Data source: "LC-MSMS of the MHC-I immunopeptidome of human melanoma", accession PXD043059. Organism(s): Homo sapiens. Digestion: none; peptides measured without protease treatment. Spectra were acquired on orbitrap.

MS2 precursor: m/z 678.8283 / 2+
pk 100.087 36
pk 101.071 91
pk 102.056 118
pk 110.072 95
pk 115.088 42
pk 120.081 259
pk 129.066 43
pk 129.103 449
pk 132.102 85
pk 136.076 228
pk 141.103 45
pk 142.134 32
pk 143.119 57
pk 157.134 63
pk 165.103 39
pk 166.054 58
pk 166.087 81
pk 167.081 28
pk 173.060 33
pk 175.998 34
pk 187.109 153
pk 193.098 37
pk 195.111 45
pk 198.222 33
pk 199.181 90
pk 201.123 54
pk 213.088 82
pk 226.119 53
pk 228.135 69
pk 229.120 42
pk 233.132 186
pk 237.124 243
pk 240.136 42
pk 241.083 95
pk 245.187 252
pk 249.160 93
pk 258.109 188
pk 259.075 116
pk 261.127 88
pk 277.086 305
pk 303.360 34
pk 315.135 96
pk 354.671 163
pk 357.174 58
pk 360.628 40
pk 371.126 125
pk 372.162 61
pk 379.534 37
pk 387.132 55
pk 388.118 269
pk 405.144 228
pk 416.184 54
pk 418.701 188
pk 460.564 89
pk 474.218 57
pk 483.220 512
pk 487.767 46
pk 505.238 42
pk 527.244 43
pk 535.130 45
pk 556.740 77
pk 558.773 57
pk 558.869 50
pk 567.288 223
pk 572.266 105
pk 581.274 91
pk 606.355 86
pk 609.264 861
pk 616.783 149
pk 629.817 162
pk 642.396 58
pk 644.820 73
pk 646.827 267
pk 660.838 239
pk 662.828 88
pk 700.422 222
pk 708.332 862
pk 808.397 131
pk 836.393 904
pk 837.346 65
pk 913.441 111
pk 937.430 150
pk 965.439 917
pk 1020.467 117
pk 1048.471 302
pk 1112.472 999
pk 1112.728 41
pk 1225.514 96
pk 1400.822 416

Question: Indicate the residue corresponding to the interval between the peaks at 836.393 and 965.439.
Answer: Taking the difference yields 129.046, in agreement with glutamate (E), residue mass 129.043.

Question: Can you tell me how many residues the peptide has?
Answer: It has 11 residues.

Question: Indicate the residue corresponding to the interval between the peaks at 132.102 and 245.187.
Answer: The step is 113.085; leucine or isoleucine (L/I) has residue mass 113.084 and matches it.

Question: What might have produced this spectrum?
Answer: RYSSDVQEM[Oxidation]IL (almost certain, 99%)

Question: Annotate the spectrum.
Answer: 101.071 immonium Q; 102.056 immonium E; 132.102 y1; 136.076 immonium Y; 228.135 internal VQ; 233.132 internal M[Oxidation]I-CO; 245.187 y2; 258.109 internal QE; 259.075 internal EM[Oxidation]-H2O; 261.127 internal M[Oxidation]I; 277.086 internal EM[Oxidation]; 354.671 b6^2+; 387.132 internal QEM[Oxidation]-H2O; 405.144 internal QEM[Oxidation]; 418.701 b7^2+; 474.218 b8-H2O^2+; 483.220 b8^2+; 556.740 b9^2+; 581.274 a5; 609.264 b5; 646.827 prec-CH4SO^2+; 708.332 b6; 808.397 a7; 836.393 b7; 965.439 b8; 1020.467 y9-NH3; 1048.471 b9-CH4SO; 1112.472 b9